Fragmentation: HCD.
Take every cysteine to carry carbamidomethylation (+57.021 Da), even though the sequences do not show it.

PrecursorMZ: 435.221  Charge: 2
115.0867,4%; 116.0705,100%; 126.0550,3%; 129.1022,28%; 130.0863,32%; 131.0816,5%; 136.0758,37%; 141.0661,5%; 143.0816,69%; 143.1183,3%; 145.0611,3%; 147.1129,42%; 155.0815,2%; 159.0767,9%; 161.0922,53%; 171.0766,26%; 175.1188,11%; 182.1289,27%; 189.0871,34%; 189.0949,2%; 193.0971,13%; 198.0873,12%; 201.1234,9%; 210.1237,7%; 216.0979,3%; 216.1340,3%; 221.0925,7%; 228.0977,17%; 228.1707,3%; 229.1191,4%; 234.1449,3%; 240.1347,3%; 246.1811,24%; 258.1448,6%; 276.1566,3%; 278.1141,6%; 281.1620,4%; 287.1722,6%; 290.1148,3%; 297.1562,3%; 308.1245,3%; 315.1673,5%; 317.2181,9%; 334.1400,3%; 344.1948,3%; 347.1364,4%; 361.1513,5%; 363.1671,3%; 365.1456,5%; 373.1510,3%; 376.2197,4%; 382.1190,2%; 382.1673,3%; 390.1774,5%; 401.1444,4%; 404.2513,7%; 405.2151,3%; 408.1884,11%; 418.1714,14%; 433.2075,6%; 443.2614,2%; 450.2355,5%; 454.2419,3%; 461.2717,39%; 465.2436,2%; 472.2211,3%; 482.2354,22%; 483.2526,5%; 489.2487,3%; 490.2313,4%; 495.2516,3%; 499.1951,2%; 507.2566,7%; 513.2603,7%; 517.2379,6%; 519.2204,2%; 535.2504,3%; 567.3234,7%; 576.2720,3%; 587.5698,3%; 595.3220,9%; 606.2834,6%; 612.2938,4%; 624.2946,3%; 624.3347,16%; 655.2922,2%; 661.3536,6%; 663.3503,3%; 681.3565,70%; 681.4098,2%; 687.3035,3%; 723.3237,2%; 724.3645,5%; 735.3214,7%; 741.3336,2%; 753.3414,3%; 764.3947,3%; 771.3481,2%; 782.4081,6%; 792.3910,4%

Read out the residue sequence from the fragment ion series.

The neutral mass calculated from the precursor m/z 435.221 and charge 2+ is 868.427 Da.

y fragments, read from the C-terminus, starting with one water and one proton (19.018):
y1 147.1129: +128.0951 = K
y2 246.1811: +99.0682 = V
y3 317.2181: +71.0370 = A
y4 404.2513: +87.0332 = S
y5 461.2717: +57.0204 = G
y6 624.3347: +163.0630 = Y
y7 681.3565: +57.0218 = G
y8 782.4081: +101.0516 = T
MH+ minus the last y ion: 87.03 = S

b series read N-terminus first; origin at a proton (1.007):
b2 189.0871: +188.0798 = maybe G + M, or S + T; order not shown
b? 723.3237: +534.2366 = residues left unassigned
Spacing between the final b ion and MH+ minus water: 128.10 = K

The spectrum is assigned to STGYGSAVK, calculated mass 868.429 Da.

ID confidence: very high
Peak assignments: 129.1022 y1-H2O; 130.0863 y1-NH3; 131.0816 internal TG-CO; 136.0758 Imm-Y; 141.0661 internal TG-H2O; 145.0611 internal GS; 147.1129 y1; 159.0767 internal TG; 161.0922 a2; 171.0766 b2-H2O; 189.0871 b2; 193.0971 internal GY-CO; 198.0873 internal GSA-H2O; 216.0979 internal GSA; 221.0925 internal GY; 228.0977 b3-H2O; 228.1707 y2-H2O; 240.1347 internal SAV-H2O; 246.1811 y2; 258.1448 internal SAV; 278.1141 internal GYG; 290.1148 internal YGS-H2O; 308.1245 internal YGS; 315.1673 internal GSAV; 317.2181 y3; 365.1456 internal GYGS; 404.2513 y4; 443.2614 y5-H2O; 461.2717 y5; 624.3347 y6; 663.3503 y7-H2O; 681.3565 y7; 723.3237 b8; 764.3947 y8-H2O; 782.4081 y8